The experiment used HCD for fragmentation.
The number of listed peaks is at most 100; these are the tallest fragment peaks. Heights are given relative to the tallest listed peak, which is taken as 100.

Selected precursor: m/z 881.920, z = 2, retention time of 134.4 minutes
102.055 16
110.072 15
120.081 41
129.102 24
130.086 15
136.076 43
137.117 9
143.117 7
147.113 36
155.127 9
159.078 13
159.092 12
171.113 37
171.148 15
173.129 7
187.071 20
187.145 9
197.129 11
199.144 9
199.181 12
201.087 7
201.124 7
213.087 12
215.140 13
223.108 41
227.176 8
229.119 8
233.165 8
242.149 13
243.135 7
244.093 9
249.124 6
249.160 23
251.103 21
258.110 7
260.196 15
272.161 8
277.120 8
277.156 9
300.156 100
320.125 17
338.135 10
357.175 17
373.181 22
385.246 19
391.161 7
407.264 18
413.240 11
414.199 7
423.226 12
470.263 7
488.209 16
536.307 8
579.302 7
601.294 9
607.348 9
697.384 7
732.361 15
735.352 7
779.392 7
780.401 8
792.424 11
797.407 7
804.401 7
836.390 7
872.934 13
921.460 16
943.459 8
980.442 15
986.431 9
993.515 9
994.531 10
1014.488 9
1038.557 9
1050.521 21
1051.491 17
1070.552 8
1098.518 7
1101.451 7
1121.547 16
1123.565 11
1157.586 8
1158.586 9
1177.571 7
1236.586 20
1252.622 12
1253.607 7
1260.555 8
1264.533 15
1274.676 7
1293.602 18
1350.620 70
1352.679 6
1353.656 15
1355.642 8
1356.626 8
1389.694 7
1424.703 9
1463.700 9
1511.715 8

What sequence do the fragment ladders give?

Precursor at m/z 881.920 and 2+, hence neutral mass 1761.825 Da.

y ions read from the C-terminal end; the starting point is water plus a proton (19.018):
y1 147.113: +128.095 = K
y2 260.196: +113.083 = L/I
y3 407.264: +147.068 = F
y4 536.307: +129.043 = E
y5 607.348: +71.041 = A
y7 792.424: +185.076 = a mass that would fit A + N, or G + Q
y8 921.460: +129.036 = E
y9 1050.521: +129.061 = E
y10 1121.547: +71.026 = A
y11 1236.586: +115.039 = perhaps D
y12 1293.602: +57.016 = G
y13 1350.620: +57.018 = G
y14 1463.700: +113.080 = L/I
Last y -> MH+ (whole peptide): 299.13 = a stretch of undetermined residues

From a start of one proton (1.007), the b ions read from the N-terminal end:
b2 171.113: +170.106 = a mass that would fit A + V, or G + L/I
b3 300.156: +129.043 = E
b4 413.240: +113.084 = L/I
b5 470.263: +57.023 = G

Sequence with mass gaps: {170.106}ELGG{115.039}AEE{185.076}AEFLK. Any L could be I.

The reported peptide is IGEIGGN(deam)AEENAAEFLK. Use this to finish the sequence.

IG weighs 170.106, for the gap of 170.106.
N(deam) weighs 115.027, for the gap of 115.039.
NA weighs 185.080, for the gap of 185.076.
Whole peptide: calculated 1761.842 Da, measured 1761.825.

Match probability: 90%
Explained peaks:
E immonium: 102.055
F immonium: 120.081
y1-H2O: 129.102
y1-NH3: 130.086
a2: 143.117
y1: 147.113
b2: 171.113
internal-GN(deam)A: 244.093
y2: 260.196
a3: 272.161
b3: 300.156
internal-GEIG: 357.175
a4: 385.246
y3: 407.264
b4: 413.240
b5: 470.263
y4: 536.307
y5: 607.348
y14++: 732.361
y7: 792.424
p-H2O++: 872.934
y8: 921.460
y9: 1050.521
y10: 1121.547
y11: 1236.586
y12: 1293.602
y13: 1350.620
y14: 1463.700